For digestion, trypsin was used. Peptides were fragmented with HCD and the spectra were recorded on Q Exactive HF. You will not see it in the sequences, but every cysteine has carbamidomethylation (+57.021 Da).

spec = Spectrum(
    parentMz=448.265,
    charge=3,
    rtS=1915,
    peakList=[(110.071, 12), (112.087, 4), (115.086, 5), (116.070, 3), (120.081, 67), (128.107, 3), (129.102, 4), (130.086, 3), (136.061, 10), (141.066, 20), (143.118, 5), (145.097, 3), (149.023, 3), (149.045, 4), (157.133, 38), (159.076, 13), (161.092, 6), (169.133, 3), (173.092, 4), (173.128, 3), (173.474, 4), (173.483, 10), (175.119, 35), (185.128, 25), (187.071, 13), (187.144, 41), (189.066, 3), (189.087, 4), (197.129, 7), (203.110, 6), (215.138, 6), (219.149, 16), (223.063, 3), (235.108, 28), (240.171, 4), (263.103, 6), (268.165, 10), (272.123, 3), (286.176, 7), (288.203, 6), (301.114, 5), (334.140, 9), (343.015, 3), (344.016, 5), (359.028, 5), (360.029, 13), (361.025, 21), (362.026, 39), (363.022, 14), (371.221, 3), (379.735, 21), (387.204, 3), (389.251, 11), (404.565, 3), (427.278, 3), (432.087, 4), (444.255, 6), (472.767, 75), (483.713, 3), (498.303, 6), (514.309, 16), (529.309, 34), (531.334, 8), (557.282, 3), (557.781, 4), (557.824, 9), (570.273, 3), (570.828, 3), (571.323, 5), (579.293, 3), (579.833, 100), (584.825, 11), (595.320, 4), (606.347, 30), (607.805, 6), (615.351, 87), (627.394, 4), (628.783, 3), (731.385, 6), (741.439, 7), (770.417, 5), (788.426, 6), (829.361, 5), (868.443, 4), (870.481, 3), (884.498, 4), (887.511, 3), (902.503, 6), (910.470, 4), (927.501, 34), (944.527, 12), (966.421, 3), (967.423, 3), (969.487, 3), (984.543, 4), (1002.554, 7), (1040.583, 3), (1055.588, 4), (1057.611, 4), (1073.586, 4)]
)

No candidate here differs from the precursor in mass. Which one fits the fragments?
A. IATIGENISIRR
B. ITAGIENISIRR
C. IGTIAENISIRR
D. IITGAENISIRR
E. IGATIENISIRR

Candidate A, IATIGENISIRR.

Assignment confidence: 0.99
Fragment ions: R-NH3 immonium at 112.087 | AT-CO internal at 145.097 | a2 at 157.133 | GE-CO internal at 159.076 | AT internal at 173.092 | y1 at 175.119 | b2 at 185.128 | GE internal at 187.071 | TI-CO internal at 187.144 | TI-H2O internal at 197.129 | TI internal at 215.138 | b3-H2O at 268.165 | b3 at 286.176 | GEN internal at 301.114 | y6-NH3++ at 371.221 | y6++ at 379.735 | y3-NH3 at 427.278 | y7++ at 444.255 | y8++ at 472.767 | y4-NH3 at 514.309 | y9++ at 529.309 | y4 at 531.334 | y10-H2O++ at 570.828 | y10-NH3++ at 571.323 | y10++ at 579.833 | y11-H2O++ at 606.347 | y11++ at 615.351 | y5-NH3 at 627.394 | y6-NH3 at 741.439 | y7-NH3 at 870.481 | y7 at 887.511 | y8-NH3 at 927.501 | y8 at 944.527 | y9-NH3 at 1040.583 | y9 at 1057.611